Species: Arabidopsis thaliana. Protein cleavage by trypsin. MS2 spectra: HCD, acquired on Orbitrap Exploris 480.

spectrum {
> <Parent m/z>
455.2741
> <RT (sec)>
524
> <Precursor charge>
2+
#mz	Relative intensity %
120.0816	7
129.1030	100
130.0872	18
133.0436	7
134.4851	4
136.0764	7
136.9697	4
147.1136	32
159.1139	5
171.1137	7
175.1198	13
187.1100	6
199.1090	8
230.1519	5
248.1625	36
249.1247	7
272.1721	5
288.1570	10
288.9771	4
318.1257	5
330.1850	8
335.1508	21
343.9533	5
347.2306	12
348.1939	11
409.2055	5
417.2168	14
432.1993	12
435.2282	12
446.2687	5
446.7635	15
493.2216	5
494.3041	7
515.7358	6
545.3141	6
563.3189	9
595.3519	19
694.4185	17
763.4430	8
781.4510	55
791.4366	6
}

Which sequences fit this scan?
KSVTFVTK, near certain

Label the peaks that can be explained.
| m/z | ion |
|---|---|
| 147.1136 | y1 |
| 248.1625 | y2 |
| 347.2306 | y3 |
| 494.3041 | y4 |
| 595.3519 | y5 |
| 694.4185 | y6 |
| 781.4510 | y7 |
| 563.3189 | b5 |
| 763.4430 | b7 |
| 129.1030 | y1-H2O |
| 130.0872 | y1-NH3 |
| 230.1519 | y2-H2O |
| 199.1090 | b2-NH3 |
| 545.3141 | b5-H2O |
| 446.2687 | prec-H2O^2+ |
| 446.7635 | prec-NH3^2+ |
| 159.1139 | int. SV-CO |
| 187.1100 | int. SV |
| 249.1247 | int. TF |
| 288.1570 | int. SVT |
| 330.1850 | int. VTF-H2O |
| 348.1939 | int. VTF |
| 435.2282 | int. SVTF |
| 120.0816 | F immonium |

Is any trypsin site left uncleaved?
1 altogether: after K1.